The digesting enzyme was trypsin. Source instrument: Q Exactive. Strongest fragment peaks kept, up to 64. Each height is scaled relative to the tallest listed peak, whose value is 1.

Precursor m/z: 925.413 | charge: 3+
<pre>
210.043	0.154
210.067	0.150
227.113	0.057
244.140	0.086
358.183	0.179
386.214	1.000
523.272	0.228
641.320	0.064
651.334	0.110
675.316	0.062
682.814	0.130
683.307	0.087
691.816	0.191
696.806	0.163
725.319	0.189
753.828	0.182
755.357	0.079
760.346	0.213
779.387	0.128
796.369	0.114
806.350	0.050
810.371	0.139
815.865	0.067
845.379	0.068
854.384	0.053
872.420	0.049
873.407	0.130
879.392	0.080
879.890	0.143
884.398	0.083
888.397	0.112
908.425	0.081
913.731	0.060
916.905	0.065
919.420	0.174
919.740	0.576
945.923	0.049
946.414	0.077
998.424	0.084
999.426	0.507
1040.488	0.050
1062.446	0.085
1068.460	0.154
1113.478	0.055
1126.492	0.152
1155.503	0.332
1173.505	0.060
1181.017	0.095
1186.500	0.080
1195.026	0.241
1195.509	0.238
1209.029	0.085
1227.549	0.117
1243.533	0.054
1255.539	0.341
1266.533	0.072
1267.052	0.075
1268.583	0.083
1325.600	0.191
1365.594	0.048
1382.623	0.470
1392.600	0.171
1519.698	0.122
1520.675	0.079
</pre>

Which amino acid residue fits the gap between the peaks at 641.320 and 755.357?
Gap of 114.037 observed, consistent with residue mass 114.043 for asparagine (N).

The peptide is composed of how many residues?
24 residues.

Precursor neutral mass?
2773.217 Da [(m/z − 1.00728) × 3].

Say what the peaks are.
227.11: b2-NH3; 244.14: b2; 358.18: b3; 386.21: y4; 523.27: y5; 641.32: b5; 651.33: y6; 682.81: y13-H2O++; 683.31: y13-NH3++; 691.82: y13++; 696.81: b11++; 725.32: b12++; 753.83: b13++; 755.36: b6; 760.35: y14++; 779.39: y7; 806.35: y21+++; 810.37: b14++; 815.87: y15-NH3++; 845.38: b15-NH3++; 879.39: y16-H2O++; 879.89: y16-NH3++; 884.40: b7; 888.40: y16++; 908.43: y8; 919.42: prec-H2O+++; 919.74: prec-NH3+++; 945.92: y17++; 998.42: b17++; 999.43: b8; 1062.45: b18++; 1068.46: y9; 1126.49: b19++; 1155.50: y10; 1186.50: b20-NH3++; 1195.03: b20++; 1209.03: y21++; 1227.55: a10; 1243.53: b21++; 1255.54: b10; 1268.58: y11; 1325.60: y12; 1365.59: y13-NH3; 1382.62: y13; 1392.60: b11; 1519.70: y14

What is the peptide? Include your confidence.
SRNPWNEDQQHGGLSC(+57.02)EQQHPGGR, probability 0.99